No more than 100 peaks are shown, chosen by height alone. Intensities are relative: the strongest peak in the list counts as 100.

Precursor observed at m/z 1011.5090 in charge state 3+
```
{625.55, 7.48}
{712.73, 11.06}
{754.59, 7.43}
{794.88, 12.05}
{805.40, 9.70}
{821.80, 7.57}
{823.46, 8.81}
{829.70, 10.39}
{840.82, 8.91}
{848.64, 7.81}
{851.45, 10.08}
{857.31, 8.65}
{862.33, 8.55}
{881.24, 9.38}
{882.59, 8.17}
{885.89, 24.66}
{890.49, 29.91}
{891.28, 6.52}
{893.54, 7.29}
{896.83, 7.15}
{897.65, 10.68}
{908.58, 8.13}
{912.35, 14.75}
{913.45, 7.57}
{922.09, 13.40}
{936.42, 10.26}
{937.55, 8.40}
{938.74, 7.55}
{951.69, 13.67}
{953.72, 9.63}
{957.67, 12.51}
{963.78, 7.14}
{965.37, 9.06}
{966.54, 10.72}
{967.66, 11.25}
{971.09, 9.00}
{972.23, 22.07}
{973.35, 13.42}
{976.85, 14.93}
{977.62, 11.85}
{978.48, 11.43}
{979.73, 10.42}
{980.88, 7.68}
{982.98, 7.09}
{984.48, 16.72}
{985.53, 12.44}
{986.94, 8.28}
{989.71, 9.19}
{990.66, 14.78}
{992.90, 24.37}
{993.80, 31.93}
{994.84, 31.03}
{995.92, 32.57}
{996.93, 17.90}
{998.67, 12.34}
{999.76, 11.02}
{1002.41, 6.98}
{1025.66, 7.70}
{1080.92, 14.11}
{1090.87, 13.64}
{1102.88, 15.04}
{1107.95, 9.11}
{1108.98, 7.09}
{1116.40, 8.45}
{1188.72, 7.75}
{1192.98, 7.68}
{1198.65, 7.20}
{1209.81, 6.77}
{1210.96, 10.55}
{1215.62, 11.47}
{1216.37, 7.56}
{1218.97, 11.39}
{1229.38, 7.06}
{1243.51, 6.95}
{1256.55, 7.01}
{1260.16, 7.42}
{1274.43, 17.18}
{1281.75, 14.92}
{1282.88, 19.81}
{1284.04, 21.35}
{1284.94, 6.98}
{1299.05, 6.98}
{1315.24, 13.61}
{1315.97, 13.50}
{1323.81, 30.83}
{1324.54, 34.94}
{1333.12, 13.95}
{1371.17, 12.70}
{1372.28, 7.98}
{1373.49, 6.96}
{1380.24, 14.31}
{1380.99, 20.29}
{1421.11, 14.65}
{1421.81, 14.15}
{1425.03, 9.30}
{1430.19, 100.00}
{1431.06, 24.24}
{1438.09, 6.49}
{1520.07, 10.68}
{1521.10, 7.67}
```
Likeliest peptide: EDINSAHSLSVEAAYINQNFSQQVLVR
Posterior probability: 0.99
Mods: none
Error: +1.7 ppm
Residues whose order the peaks leave open: E1-Q18, N19-Q23
Peak assignments: 972.23 [b18^2+]; 1274.43 [b23^2+]; 1323.81 [b24^2+]; 1380.24 [b25^2+]; 1430.19 [b26^2+]

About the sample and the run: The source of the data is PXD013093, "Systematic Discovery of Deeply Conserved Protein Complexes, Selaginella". The biological material was derived from Selaginella moellendorffii. Recorded for this sample: run type: fraction series; material: green tissue; extract: native protein extract, size exclusion chromatography; fraction: SEC fraction 06. Peptides were produced with trypsin as the protease. Data were collected on Orbitrap Fusion Lumos. Fragment tolerance: 0.5 m/z.